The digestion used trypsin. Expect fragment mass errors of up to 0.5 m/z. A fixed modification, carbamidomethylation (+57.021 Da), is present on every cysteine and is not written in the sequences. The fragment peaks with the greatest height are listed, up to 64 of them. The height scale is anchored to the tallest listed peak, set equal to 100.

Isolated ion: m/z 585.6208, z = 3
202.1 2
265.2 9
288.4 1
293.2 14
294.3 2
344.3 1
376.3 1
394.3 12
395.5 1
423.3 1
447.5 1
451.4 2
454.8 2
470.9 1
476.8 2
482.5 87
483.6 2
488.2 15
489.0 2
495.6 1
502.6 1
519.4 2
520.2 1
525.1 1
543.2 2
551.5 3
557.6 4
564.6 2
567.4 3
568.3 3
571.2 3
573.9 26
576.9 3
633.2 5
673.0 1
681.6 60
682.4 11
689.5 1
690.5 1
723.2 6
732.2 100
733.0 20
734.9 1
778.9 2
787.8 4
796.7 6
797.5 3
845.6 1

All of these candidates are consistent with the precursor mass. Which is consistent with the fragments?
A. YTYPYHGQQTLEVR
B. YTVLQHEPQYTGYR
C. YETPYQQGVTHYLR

Choice C, YETPYQQGVTHYLR.

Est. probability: 99%
Peak assignments: a2 (265.2), b2 (293.2), b3 (394.3), b3 13C (395.5), y11(3+) (454.8), y12-18(3+) (482.5), y12(3+) (488.2), y9(2+) (551.5), y4-17 (571.2), y10(2+) (633.2), y11(2+) (681.6), y12(2+) (732.2), y13(2+) (796.7)